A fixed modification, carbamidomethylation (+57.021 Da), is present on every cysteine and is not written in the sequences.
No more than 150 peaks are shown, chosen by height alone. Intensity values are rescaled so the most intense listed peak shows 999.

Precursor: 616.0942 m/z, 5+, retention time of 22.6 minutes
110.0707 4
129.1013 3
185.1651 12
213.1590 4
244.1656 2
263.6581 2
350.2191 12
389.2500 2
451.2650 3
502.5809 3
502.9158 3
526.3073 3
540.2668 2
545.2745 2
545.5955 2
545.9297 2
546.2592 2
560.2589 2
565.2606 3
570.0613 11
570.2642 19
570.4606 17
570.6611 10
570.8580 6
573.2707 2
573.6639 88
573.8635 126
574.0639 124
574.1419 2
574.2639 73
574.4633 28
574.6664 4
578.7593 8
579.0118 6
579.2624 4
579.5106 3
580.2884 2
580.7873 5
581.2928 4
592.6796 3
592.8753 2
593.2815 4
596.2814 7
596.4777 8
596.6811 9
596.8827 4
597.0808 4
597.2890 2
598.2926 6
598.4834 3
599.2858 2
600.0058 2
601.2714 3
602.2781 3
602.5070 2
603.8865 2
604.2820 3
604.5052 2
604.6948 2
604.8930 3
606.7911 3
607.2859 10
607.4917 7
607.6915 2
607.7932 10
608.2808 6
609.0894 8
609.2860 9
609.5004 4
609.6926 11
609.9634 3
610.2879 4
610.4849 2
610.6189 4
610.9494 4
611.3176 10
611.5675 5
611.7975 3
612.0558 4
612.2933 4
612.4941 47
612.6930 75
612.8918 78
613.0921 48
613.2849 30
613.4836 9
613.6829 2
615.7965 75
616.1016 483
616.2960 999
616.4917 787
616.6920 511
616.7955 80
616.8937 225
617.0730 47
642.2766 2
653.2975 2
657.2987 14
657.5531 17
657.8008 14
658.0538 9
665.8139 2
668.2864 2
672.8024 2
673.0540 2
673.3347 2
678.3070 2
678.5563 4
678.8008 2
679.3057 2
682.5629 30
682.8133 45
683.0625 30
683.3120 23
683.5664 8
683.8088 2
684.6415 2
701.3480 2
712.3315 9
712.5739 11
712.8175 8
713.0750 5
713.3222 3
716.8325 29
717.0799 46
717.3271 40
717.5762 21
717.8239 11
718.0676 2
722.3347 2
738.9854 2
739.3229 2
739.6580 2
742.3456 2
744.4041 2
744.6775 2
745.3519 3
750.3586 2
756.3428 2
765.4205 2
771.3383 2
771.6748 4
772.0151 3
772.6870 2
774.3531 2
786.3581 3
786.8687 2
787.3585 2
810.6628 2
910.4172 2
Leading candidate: VIHTGEKPYQCEECGKAFNQSSHLTR - high
Calculated monoisotopic mass: 3075.4291 Da; Bonds covered: 14 of 25; Residues whose order the peaks leave open: G5-K7, Q10-E12, C14-K16, N19-S22, L24-R26
Explained peaks: Imm-H at 110.0707; a2+ at 185.1651; b2+ at 213.1590; y4++ at 263.6581; b3+ at 350.2191; y3+ at 389.2500; b4+ at 451.2650; y13+++ at 502.5809; y13+++ isotope at 502.9158; y4+ at 526.3073; y9++ at 545.2745; y14+++ at 545.5955; y14+++ isotope at 545.9297; y14+++ 2nd isotope at 546.2592; y24^5 at 573.6639; y24^5 isotope at 573.8635; y24^5 2nd isotope at 574.0639; y24^5 3rd isotope at 574.2639; y10++ at 580.7873; y10++ isotope at 581.2928; y25^5 at 596.2814; y25^5 isotope at 596.4777; y25^5 2nd isotope at 596.6811; y25^5 3rd isotope at 596.8827; p-H2O^5 at 612.4941; p-NH3^5 at 612.6930; p-NH3^5 isotope at 612.8918; p-NH3^5 2nd isotope at 613.0921; y17+++ at 684.6415; b18+++ at 712.3315; y18+++ at 738.9854; y18+++ isotope at 739.3229; y18+++ 2nd isotope at 739.6580; b7+ at 765.4205; y19+++ at 771.3383; y19+++ isotope at 771.6748; y19+++ 2nd isotope at 772.0151; b13++ at 786.3581

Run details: Sample details: run type: standard. The experiment used HCD for fragmentation. The peptides are synthetic standards.